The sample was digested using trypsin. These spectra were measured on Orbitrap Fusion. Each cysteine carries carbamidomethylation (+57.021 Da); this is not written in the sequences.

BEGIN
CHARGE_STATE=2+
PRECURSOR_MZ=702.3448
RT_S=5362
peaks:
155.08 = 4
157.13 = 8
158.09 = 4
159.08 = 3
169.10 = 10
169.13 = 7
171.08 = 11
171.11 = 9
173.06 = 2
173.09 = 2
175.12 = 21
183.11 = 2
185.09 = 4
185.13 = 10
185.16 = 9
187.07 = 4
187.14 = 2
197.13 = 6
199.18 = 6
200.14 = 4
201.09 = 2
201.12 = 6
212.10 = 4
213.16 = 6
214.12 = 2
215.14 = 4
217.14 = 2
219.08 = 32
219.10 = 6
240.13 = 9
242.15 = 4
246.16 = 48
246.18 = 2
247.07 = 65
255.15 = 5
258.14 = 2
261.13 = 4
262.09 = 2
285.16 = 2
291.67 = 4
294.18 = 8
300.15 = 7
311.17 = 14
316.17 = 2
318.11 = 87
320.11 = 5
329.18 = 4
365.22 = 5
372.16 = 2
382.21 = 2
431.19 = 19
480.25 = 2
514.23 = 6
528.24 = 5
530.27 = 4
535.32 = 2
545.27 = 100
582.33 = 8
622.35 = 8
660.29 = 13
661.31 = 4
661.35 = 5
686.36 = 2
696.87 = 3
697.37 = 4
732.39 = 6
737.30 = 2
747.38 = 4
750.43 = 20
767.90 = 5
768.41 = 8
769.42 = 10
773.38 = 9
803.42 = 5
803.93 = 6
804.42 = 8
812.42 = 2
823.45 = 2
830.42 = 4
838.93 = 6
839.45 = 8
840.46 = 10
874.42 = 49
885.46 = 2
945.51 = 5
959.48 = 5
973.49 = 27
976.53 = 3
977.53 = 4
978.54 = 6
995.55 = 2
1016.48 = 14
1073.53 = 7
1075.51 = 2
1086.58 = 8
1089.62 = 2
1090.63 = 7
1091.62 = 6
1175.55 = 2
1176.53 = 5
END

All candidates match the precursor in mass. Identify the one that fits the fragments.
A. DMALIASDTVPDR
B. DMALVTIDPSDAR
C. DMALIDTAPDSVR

Answer: B
Matched ions (b and y): 6 for A, 11 for B and 6 for C.

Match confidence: near certain
Annotation: 175.12 (y1); 246.16 (y2); 545.27 (y5); 660.29 (y6); 773.38 (y7); 874.42 (y8); 973.49 (y9); 1086.58 (y10); 247.07 (b2); 318.11 (b3); 431.19 (b4); 158.09 (y1-NH3); 528.24 (y5-NH3); 219.08 (a2); 157.13 (internal-AL-CO); 159.08 (internal-DA-CO); 183.11 (internal-VT-H2O); 185.09 (internal-PS); 185.13 (internal-AL); 185.16 (internal-LV-CO); 187.07 (internal-DA); 187.14 (internal-TI-CO); 197.13 (internal-TI-H2O); 201.12 (internal-VT); 213.16 (internal-LV); 215.14 (internal-TI); 316.17 (internal-MAL)